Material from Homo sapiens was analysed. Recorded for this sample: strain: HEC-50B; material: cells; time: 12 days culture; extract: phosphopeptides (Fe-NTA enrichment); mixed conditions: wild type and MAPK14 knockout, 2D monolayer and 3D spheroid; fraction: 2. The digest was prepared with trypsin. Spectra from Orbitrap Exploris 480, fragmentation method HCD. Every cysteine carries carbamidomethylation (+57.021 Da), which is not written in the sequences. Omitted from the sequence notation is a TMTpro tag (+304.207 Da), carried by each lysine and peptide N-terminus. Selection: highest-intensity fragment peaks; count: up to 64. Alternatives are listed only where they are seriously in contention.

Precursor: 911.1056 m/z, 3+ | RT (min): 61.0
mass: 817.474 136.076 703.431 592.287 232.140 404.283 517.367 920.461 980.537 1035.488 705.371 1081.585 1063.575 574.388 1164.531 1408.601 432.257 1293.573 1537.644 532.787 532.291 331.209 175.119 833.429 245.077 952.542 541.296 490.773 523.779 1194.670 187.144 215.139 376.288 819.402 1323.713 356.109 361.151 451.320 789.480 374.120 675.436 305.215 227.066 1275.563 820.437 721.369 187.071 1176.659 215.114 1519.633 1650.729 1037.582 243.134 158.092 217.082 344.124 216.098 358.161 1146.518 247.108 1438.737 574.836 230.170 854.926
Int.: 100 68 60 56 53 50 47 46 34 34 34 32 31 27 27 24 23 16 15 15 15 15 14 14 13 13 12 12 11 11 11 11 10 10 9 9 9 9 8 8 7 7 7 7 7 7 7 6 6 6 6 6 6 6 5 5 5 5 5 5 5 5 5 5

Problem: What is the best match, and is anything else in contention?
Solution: VLGENYTLEDEEDSQICTVGR
Estimated confidence: almost certain

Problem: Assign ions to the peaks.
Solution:
- Imm-Y, 136.076
- y1-NH3, 158.092
- y1, 175.119
- int. GE, 187.071
- int. TL-CO, 187.144
- y2-NH3, 215.114
- int. TL, 215.139
- int. SQ, 216.098
- int. ED-CO, 217.082
- int. ED-H2O, 227.066
- y2, 232.140
- int. LE, 243.134
- int. ED, 245.077
- intact tag, 305.215
- y3, 331.209
- int. EDE-H2O, 356.109
- int. LED, 358.161
- int. CTV, 361.151
- int. EDE, 374.120
- a1, 376.288
- b1, 404.283
- y4, 432.257
- b2, 517.367
- b3, 574.388
- y5, 592.287
- a4, 675.436
- b4, 703.431
- y6, 705.371
- a5, 789.480
- b5, 817.474
- y7, 833.429
- y8, 920.461
- a6, 952.542
- b6, 980.537
- y9, 1035.488
- b7-H2O, 1063.575
- b7, 1081.585
- y10-H2O, 1146.518
- y10, 1164.531
- b8-H2O, 1176.659
- b8, 1194.670
- y11-H2O, 1275.563
- y11, 1293.573
- b9, 1323.713
- y12, 1408.601
- b10, 1438.737
- y13-H2O, 1519.633
- y13, 1537.644
- y14, 1650.729

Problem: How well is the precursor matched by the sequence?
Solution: With a calculated m/z of 911.1066, the error comes to -1.1 ppm.

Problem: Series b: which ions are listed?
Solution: b1, b2, b3, b4, b5, b6, b7, b8, b9 and b10.